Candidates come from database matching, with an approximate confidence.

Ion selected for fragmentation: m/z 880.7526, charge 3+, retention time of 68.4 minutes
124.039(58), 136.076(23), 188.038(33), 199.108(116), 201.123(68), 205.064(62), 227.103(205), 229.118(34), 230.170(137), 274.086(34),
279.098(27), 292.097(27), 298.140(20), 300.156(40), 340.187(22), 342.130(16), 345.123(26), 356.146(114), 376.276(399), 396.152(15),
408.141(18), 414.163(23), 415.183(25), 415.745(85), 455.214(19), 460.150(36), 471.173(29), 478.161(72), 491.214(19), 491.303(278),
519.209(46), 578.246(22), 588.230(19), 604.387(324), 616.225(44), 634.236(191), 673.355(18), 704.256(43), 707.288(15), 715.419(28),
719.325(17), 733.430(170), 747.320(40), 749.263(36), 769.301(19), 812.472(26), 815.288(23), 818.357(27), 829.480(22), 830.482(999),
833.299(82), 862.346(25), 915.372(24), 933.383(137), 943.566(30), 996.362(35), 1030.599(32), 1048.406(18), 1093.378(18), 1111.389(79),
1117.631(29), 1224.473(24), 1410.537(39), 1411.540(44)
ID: GM[+15.9949]SADPEEYDLADLSSLPEIDK[+229.1629]
P(correct): 0.99
Modified residues: oxidation on M2 and a TMT 6/10/11-plex tag on K22
Chemical formula: C110[13C]4H179N24[15N]O44S
Matched intensity: 88%
Bond coverage: 17 of 21
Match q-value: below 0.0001
Organism: Mus musculus
Fragment annotation: 830.48 [y5], 376.28 [y1], 604.39 [y3], 491.30 [y2], 227.10 [internal PE], 634.24 [internal PEEYD], 733.43 [y4], 230.17 [tag ion], 199.11 [internal PE-CO], 356.15 [internal PEE], 415.75 [y5^2], 833.30 [b8], 1111.39 [b10], 478.16 [b5], 201.12 [internal LS], 205.06 [b2], 519.21 [internal PEEY], 1411.54 [b13 M+1], 704.26 [b7], 300.16 [internal DLA], 747.32 [internal PEEYDL], 1410.54 [b13], 460.15 [b5-H2O], 996.36 [b9], 229.12 [internal DL], 274.09 [b3-H2O], 1030.60 [y7], 943.57 [y6], 471.17 [internal DPEE], 1117.63 [y8], 715.42 [y4-H2O], 279.10 [internal YD], 292.10 [b3], 345.12 [b4-H2O], 812.47 [y5-H2O], 415.18 [internal DLAD], 1224.47 [b11], 136.08 [Imm-Y], 414.16 [b5-CH4SO], 815.29 [b8-H2O], 340.19 [internal LPE], 455.21 [internal PEID], 769.30 [b8-CH4SO], 408.14 [internal EYD], 1093.38 [b10-H2O], 342.13 [internal DPE]

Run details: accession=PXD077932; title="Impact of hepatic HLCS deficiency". In terms of species, the sample is from Mus musculus. Recorded for this sample: run type: fraction series; material: liver; genotype: Hlcs floxed; time: 24 h fasted; tmt mix: eGFP-injected control and iCre-injected Hlcs liver knockout; fraction: 24. The digesting enzyme was trypsin. Peptides were fragmented with HCD and the spectra were recorded on Orbitrap Fusion Lumos.